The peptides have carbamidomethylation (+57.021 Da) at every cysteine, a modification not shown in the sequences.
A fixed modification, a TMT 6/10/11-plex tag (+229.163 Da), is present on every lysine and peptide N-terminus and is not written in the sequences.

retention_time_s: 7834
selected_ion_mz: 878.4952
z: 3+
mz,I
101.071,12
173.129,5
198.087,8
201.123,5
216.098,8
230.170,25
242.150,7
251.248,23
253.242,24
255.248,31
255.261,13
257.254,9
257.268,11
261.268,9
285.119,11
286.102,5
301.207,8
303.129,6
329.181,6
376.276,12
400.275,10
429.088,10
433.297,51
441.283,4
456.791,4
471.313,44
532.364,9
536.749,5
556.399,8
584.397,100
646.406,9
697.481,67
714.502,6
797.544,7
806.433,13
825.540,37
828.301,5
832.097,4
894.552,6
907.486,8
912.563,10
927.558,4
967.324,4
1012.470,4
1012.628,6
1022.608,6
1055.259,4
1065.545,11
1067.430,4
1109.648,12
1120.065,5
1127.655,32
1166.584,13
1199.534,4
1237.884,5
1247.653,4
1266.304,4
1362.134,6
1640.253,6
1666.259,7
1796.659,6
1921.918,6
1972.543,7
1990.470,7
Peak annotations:
b4: 584.397
b5: 697.481
y2: 433.297
b3: 471.313
b6: 825.540
b9: 1127.655
tag ion: 230.170
y5: 806.433
y1: 376.276
b9-18: 1109.648
immonium Q: 101.071
SQS-18 internal: 285.119
y8: 1065.545
b2: 400.275
b7: 912.563
y4: 646.406
y3: 532.364
y6: 907.486
QS-18 internal: 198.087
a4: 556.399
QS internal: 216.098
b1: 301.207
a6: 797.544
LQ internal: 242.150
LQS internal: 329.181
b8-18: 1022.608
b7-18: 894.552
SQS internal: 303.129
SI-28 internal: 173.129
SI internal: 201.123
y10-18: 1247.653
ID: AVALLQSQSIQVTGTTCNVGK
Probability correct: 99%
Mods: only the fixed ones; Calculated mass: 2632.4624 Da; Precursor mass error: +0.5 ppm; Backbone bonds with an ion: 15 of 20; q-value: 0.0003; From protein: Dehydrogenase/reductase (SDR family) member 4 (A0A3Q2DZ99)

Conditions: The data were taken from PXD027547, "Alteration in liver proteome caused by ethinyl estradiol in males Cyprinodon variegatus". Derived from Cyprinodon variegatus. Sample details: run type: fraction series; material: liver; sex: male; TMT mix: 5 ethinyl estradiol 100 ng/L pools and 5 solvent control (DMSO) pools; time: 7 days exposure. Digestion enzyme: trypsin. Data acquired on LTQ Orbitrap Elite.